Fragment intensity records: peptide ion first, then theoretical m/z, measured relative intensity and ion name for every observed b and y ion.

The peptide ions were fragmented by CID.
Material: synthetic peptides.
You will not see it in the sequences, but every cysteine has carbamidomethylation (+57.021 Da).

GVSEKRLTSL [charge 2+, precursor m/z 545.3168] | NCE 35
157.097(1) [b2]
219.134(6) [y2]
244.129(5) [b3]
295.187(1) [y5(2+)]
320.182(3) [y3]
329.188(1) [b6(2+)]
359.235(9) [y6(2+)]
373.172(4) [b4]
385.730(1) [b7(2+)]
423.756(6) [y7(2+)]
433.266(2) [y4]
436.253(25) [b8(2+)]
467.272(100) [y8(2+)]
479.769(20) [b9(2+)]
501.267(14) [b5]
516.806(15) [y9(2+)]
589.367(17) [y5]
657.368(6) [b6]
717.462(48) [y6]
770.452(7) [b7]
846.504(9) [y7]
871.500(7) [b8]
933.536(22) [y8]
958.532(2) [b9]

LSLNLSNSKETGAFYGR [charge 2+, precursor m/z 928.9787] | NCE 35
395.204(10) [y3]
428.250(10) [b4]
479.272(3) [b9(2+)]
541.334(13) [b5]
542.272(36) [y4]
543.793(2) [b10(2+)]
558.278(8) [y10(2+)]
594.317(2) [b11(2+)]
613.309(11) [y5]
615.299(5) [y11(2+)]
628.366(2) [b6]
658.815(10) [y12(2+)]
670.331(42) [y6]
715.357(15) [y13(2+)]
742.409(5) [b7]
771.378(66) [y7]
772.379(59) [y14(2+)]
813.412(4) [b15(2+)]
828.921(55) [y15(2+)]
829.441(55) [b8]
872.437(38) [y16(2+)]
900.421(100) [y8]
957.536(9) [b9]
1028.516(27) [y9]
1086.579(23) [b10]
1115.548(50) [y10]
1187.627(10) [b11]
1229.591(54) [y11]
1244.648(4) [b12]
1315.685(12) [b13]
1316.623(92) [y12]
1429.707(25) [y13]
1462.754(8) [b14]
1543.750(7) [y14]
1625.817(4) [b15]
1656.834(1) [y15]
1682.838(8) [b16]

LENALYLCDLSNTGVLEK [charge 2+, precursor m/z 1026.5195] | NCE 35
357.177(4) [b3]
389.239(35) [y3]
428.214(10) [b4]
480.772(1) [y9(2+)]
488.308(5) [y4]
541.298(16) [b5]
545.329(17) [y5]
646.377(21) [y6]
704.361(22) [b6]
756.374(3) [y13(2+)]
760.420(30) [y7]
812.916(2) [y14(2+)]
817.445(15) [b7]
847.452(63) [y8]
848.435(31) [y15(2+)]
905.456(6) [y16(2+)]
960.536(28) [y9]
969.977(1) [y17(2+)]
977.476(13) [b8]
1075.563(40) [y10]
1092.503(13) [b9]
1205.587(23) [b10]
1235.594(100) [y11]
1292.619(14) [b11]
1348.678(98) [y12]
1406.662(6) [b12]
1507.710(9) [b13]
1511.741(79) [y13]
1564.731(3) [b14]
1624.825(12) [y14]
1663.800(31) [b15]
1695.862(4) [y15]
1776.884(8) [b16]
1809.905(1) [y16]
1905.926(9) [b17]

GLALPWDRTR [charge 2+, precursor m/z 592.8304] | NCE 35
171.113(8) [b2]
175.119(6) [y1]
242.150(59) [b3]
276.167(26) [y2]
355.234(9) [b4]
367.191(1) [y5(2+)]
415.717(62) [y6(2+)]
432.268(100) [y3]
452.287(3) [b5]
455.251(1) [b8(2+)]
472.259(28) [y7(2+)]
505.775(2) [b9(2+)]
507.778(27) [y8(2+)]
547.295(7) [y4]
564.320(16) [y9(2+)]
638.366(3) [b6]
733.374(4) [y5]
753.393(22) [b7]
830.427(46) [y6]
909.494(7) [b8]
943.511(2) [y7]
1010.542(12) [b9]
1014.548(1) [y8]

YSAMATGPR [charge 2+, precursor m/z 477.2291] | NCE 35
175.119(2) [y1]
215.624(1) [y4(2+)]
251.103(37) [b2]
251.143(37) [y5(2+)]
272.172(5) [y2]
316.663(1) [y6(2+)]
322.140(12) [b3]
329.193(31) [y3]
352.181(5) [y7(2+)]
395.697(2) [y8(2+)]
430.241(42) [y4]
453.180(16) [b4]
501.278(56) [y5]
524.217(13) [b5]
625.265(10) [b6]
632.318(36) [y6]
682.286(2) [b7]
703.356(100) [y7]
779.339(1) [b8]
790.388(15) [y8]

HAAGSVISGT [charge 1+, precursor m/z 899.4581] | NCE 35
264.119(1) [y3]
280.140(1) [b3]
337.162(3) [b4]
377.203(3) [y4]
424.194(8) [b5]
476.271(1) [y5]
523.262(43) [b6]
563.304(1) [y6]
620.325(4) [y7]
636.346(100) [b7]
691.362(28) [y8]
723.378(54) [b8]
762.399(39) [y9]
780.400(52) [b9]

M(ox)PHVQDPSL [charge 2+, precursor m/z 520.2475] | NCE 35
219.134(8) [y2]
241.115(1) [b4(2+)]
245.095(5) [b2]
305.144(1) [b5(2+)]
316.187(56) [y3]
362.658(2) [b6(2+)]
382.154(1) [b3]
398.203(1) [y7(2+)]
411.184(14) [b7(2+)]
431.214(27) [y4]
446.730(5) [y8(2+)]
454.700(100) [b8(2+)]
481.223(8) [b4]
559.272(3) [y5]
609.281(29) [b5]
658.341(1) [y6]
724.308(74) [b6]
795.400(4) [y7]
821.361(10) [b7]
892.452(1) [y8]
908.393(22) [b8]

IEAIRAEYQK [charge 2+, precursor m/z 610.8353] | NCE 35
243.134(18) [b2]
275.171(7) [y2]
292.182(13) [b5(2+)]
314.171(14) [b3]
319.661(1) [y5(2+)]
327.700(1) [b6(2+)]
392.222(3) [b7(2+)]
427.255(3) [b4]
438.235(42) [y3]
454.253(3) [y7(2+)]
473.753(4) [b8(2+)]
489.772(100) [y8(2+)]
537.783(2) [b9(2+)]
554.293(19) [y9(2+)]
567.277(7) [y4]
583.356(19) [b5]
638.314(12) [y5]
654.393(8) [b6]
783.436(85) [b7]
794.416(15) [y6]
907.500(11) [y7]
946.499(56) [b8]
978.537(30) [y8]
1074.558(88) [b9]
1107.579(6) [y9]

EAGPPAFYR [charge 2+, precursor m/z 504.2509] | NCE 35
175.119(13) [y1]
201.087(13) [b2]
258.108(1) [b3]
327.174(1) [y5(2+)]
338.182(94) [y2]
355.161(1) [b4]
375.700(61) [y6(2+)]
404.211(64) [y7(2+)]
452.214(1) [b5]
485.251(100) [y3]
523.251(1) [b6]
556.288(26) [y4]
653.341(50) [y5]
670.320(2) [b7]
750.393(6) [y6]
807.415(16) [y7]
833.383(1) [b8]
878.452(1) [y8]

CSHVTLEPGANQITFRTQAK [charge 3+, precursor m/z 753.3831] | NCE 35
218.150(1) [y2]
224.132(1) [y4(2+)]
248.070(1) [b2]
293.126(1) [b5(2+)]
302.182(1) [y5(2+)]
346.208(1) [y3]
375.716(1) [y6(2+)]
385.129(10) [b3]
414.189(1) [b7(2+)]
426.240(1) [y7(2+)]
447.256(2) [y4]
482.782(3) [y8(2+)]
484.197(12) [b4]
491.227(1) [b9(2+)]
546.812(4) [y9(2+)]
583.767(2) [b11(2+)]
585.245(5) [b5]
603.357(5) [y5]
603.833(5) [y10(2+)]
639.352(5) [y11(2+)]
647.796(8) [b12(2+)]
667.862(3) [y12(2+)]
698.329(5) [b6]
704.338(4) [b13(2+)]
716.389(62) [y13(2+)]
780.910(14) [y14(2+)]
827.372(18) [b7]
828.396(7) [b15(2+)]
837.452(18) [y15(2+)]
851.473(12) [y7]
887.976(100) [y16(2+)]
906.446(3) [b16(2+)]
924.424(1) [b8]
937.510(39) [y17(2+)]
956.970(2) [b17(2+)]
964.557(7) [y8]
981.446(2) [b9]
1006.040(11) [y18(2+)]
1021.000(3) [b18(2+)]
1049.556(1) [y19(2+)]
1052.483(3) [b10]
1092.616(2) [y9]
1166.526(2) [b11]
1206.659(1) [y10]
1277.696(1) [y11]
1294.584(1) [b12]
1334.718(1) [y12]
1407.669(1) [b13]
1431.770(1) [y13]
1655.785(1) [b15]

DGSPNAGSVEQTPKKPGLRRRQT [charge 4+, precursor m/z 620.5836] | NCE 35
173.056(1) [b2]
187.447(1) [y4(3+)]
248.124(1) [y2]
260.088(2) [b3]
296.182(1) [y7(3+)]
328.533(1) [y8(3+)]
357.140(1) [b4]
371.232(1) [y9(3+)]
404.225(1) [y3]
413.930(1) [y10(3+)]
415.259(1) [y6(2+)]
443.770(1) [y7(2+)]
446.281(1) [y11(3+)]
471.183(1) [b5]
492.297(1) [y8(2+)]
499.583(1) [b15(3+)]
531.934(1) [b16(3+)]
542.221(1) [b6]
550.941(1) [b17(3+)]
556.344(100) [y9(2+)]
560.326(1) [y4]
565.664(1) [y14(3+)]
588.636(1) [b18(3+)]
599.242(2) [b7]
627.697(1) [y16(3+)]
668.918(1) [y11(2+)]
684.823(1) [b14(2+)]
686.274(1) [b8]
692.703(1) [b20(3+)]
716.427(1) [y5]
719.442(1) [y12(2+)]
744.737(1) [b21(3+)]
748.871(1) [b15(2+)]
769.760(1) [y21(3+)]
783.471(1) [y13(2+)]
785.342(1) [b9]
787.423(1) [b22(3+)]
788.767(1) [y22(3+)]
797.397(1) [b16(2+)]
829.511(1) [y6]
847.992(1) [y14(2+)]
882.450(1) [b18(2+)]
886.533(1) [y7]
897.526(1) [y15(2+)]
914.385(1) [b10]
941.042(1) [y16(2+)]
960.500(1) [b19(2+)]
969.553(1) [y17(2+)]
1005.072(1) [y18(2+)]
1042.444(1) [b11]
1110.620(1) [y20(2+)]
1111.681(1) [y9]
1143.491(1) [b12]

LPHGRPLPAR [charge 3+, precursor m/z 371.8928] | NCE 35
172.108(1) [y3(2+)]
175.119(2) [y1]
211.144(16) [b2]
246.156(2) [y2]
277.176(2) [y5(2+)]
281.166(5) [b5(2+)]
329.693(1) [b6(2+)]
343.209(21) [y3]
348.203(5) [b3]
355.227(2) [y6(2+)]
383.738(26) [y7(2+)]
386.235(2) [b7(2+)]
405.224(1) [b4]
434.761(1) [b8(2+)]
452.267(100) [y8(2+)]
456.293(1) [y4]
470.280(2) [b9(2+)]
500.794(36) [y9(2+)]
553.346(4) [y5]
561.326(1) [b5]
658.378(1) [b6]
766.468(1) [y7]